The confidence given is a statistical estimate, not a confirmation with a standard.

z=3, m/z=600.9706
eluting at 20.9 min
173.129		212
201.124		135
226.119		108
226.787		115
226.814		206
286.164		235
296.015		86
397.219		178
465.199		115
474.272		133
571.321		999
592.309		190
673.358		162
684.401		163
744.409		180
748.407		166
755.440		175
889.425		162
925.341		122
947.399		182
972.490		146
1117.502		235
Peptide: TVVHM[Oxidation]M[Oxidation]ESVALPGGGGVK
Estimated confidence: 0.85
Other candidates: something else 0.15
Monoisotopic mass: 1799.8910 Da; Mass error: -0.6 ppm; Intensity explained: 59%; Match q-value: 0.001; Neutral mass: 1799.890 Da
Marked peaks: 474.272 = y6, 571.321 = y7, 286.164 = y7++, 684.401 = y8, 755.440 = y9, 201.124 = b2, 947.399 = b8, 1117.502 = b10, 465.199 = b8-H2O++, 173.129 = a2

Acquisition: Sample source (organism): Salmonella enterica subsp. enterica serovar Typhimurium str. SL1344. Sample conditions: strain: SL1344; material: membrane protein pull-down; genotype: deletion of PBP3SAL; medium: LB pH 4.6; time: mid-exponential phase; extract: NP-40 solubilised membrane proteins. The digestion used trypsin. The mass spectrometer used for acquisition was Orbitrap Exploris 240.